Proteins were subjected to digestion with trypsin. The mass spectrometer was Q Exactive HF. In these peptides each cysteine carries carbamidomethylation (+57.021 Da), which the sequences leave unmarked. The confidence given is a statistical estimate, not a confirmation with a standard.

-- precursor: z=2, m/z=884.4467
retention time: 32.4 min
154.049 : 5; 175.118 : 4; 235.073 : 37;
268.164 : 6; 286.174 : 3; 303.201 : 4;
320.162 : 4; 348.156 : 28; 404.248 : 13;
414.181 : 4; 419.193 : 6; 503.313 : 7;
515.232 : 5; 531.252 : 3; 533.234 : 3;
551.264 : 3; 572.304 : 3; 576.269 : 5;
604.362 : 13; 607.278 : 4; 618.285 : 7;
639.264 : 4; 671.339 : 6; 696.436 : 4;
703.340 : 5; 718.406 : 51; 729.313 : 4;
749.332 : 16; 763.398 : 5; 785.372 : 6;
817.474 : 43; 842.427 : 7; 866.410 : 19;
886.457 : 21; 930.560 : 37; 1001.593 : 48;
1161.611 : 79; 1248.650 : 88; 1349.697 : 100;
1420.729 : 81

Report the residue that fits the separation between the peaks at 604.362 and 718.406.
Between the peaks lies a gap of 114.044, matching asparagine (N), for which the residue mass is 114.043.

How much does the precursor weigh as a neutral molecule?
Taking the proton mass 1.00728 off the m/z and then multiplying by 2 gives 1766.879 Da.

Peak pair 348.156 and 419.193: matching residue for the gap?
Gap 71.037: alanine (A), residue mass 71.037.

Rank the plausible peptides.
1. SM(ox)IATSCALVNTVTGVK (0.99)

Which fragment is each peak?
| m/z | ion |
|---|---|
| 235.073 | b2 |
| 286.174 | y3-NH3 |
| 303.201 | y3 |
| 320.162 | a3 |
| 348.156 | b3 |
| 404.248 | y4 |
| 419.193 | b4 |
| 503.313 | y5 |
| 572.304 | y11-H2O^2 |
| 604.362 | y6 |
| 607.278 | b6 |
| 718.406 | y7 |
| 817.474 | y8 |
| 930.560 | y9 |
| 1001.593 | y10 |
| 1161.611 | y11 |
| 1248.650 | y12 |
| 1349.697 | y13 |
| 1420.729 | y14 |

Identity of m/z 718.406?
That's y7 at m/z 718.406, in other words the last 7 residues (NTVTGVK), charge 1+.

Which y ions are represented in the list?
y3, y4, y5, y6, y7, y8, y9, y10, y11, y12, y13 and y14.

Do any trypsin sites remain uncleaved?
No missed cleavages.

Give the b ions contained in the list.
b2, b3, b4 and b6.